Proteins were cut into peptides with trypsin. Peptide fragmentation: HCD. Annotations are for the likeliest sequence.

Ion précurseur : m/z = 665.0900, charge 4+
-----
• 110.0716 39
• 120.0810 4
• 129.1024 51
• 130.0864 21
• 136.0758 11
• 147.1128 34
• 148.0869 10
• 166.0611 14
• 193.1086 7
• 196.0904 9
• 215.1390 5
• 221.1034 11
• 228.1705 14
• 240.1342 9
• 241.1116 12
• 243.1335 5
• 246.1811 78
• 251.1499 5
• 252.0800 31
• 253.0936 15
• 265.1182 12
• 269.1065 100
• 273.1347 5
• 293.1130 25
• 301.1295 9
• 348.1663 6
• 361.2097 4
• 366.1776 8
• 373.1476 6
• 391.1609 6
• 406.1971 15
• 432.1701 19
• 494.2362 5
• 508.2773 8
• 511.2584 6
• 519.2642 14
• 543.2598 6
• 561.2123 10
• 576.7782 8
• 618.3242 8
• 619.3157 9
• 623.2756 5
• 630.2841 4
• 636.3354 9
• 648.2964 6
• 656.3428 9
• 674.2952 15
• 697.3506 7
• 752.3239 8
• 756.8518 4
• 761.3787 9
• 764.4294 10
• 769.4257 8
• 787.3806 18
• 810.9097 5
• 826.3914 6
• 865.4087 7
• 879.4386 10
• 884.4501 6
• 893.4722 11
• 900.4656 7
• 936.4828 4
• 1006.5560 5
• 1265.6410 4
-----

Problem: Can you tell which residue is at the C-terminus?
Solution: That is lysine (K).

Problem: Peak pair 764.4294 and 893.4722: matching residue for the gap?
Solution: Gap 129.0428: glutamate (E), residue mass 129.0426.

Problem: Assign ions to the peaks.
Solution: 147.1128 y(1), 246.1811 y(2), 361.2097 y(3), 508.2773 y(4), 636.3354 y(5), 764.4294 y(6), 893.4722 y(7), 1006.5560 y(8), 810.9097 y(13)++, 879.4386 y(14)++, 269.1065 b(2), 432.1701 b(3), 561.2123 b(4), 674.2952 b(5), 787.3806 b(6), 900.4656 b(7), 519.2642 b(8)++, 576.7782 b(9)++, 1265.6410 b(10), 697.3506 b(11)++, 826.3914 b(13)++, 129.1024 y(1)-H2O, 130.0864 y(1)-NH3, 228.1705 y(2)-H2O, 618.3242 y(5)-H2O, 241.1116 a(2), 215.1390 int. EI-CO, 243.1335 int. EI, 251.1499 int. IH, 253.0936 int. HD, 265.1182 int. YE-CO, 273.1347 int. HY-CO, 293.1130 int. YE, 301.1295 int. HY, 366.1776 int. IHD, 391.1609 int. QFD, 406.1971 int. YEI, 494.2362 int. HDLQ, 543.2598 int. HYEI, 110.0716 immonium H, 120.0810 immonium F, 136.0758 immonium Y

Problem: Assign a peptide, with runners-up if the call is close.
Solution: MHYEILIHDLQEEIEKQFDVK
Posterior probability: 99%

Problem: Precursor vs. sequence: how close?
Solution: The calculated m/z equals 665.0874; accordingly, the error equals +3.8 ppm.

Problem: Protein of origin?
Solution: Mast cell carboxypeptidase A (CPA3, P15088), residues 87 to 107.

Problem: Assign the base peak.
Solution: Ion: b(2). m/z: 269.1065. Corresponds to the first 2 residues (MH), charge 1+.

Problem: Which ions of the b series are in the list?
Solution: b2, b3, b4, b5, b6, b7, b8, b9, b10, b11 and b13.